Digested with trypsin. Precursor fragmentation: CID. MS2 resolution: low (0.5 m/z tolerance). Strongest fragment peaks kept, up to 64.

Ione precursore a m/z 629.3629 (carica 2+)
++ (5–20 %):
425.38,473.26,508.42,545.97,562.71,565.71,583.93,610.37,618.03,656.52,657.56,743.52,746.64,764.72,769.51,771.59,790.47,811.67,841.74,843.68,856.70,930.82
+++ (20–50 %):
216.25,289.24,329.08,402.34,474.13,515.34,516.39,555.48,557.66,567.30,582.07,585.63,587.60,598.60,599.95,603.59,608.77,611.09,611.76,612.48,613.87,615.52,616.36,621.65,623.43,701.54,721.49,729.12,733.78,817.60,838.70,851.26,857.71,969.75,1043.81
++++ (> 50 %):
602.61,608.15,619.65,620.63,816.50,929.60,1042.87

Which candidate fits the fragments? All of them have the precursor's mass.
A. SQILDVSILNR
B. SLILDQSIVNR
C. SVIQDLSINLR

A fits best. The b and y ion matches total 16 for A, 4 for B and 7 for C.

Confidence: 99%
Ion assignments: y8 = 929.60 | y5 = 602.61 | precursor-H2O^2+ = 620.63 | y7 = 816.50 | y9 = 1042.87 | y3 = 402.34 | y4 = 515.34 | y5 iso1 = 603.59 | y7 iso1 = 817.60 | y2 = 289.24 | y9 iso1 = 1043.81 | b9 = 969.75 | y6 = 701.54 | b2 = 216.25 | b6 = 656.52 | b4-NH3 = 425.38 | b7 = 743.52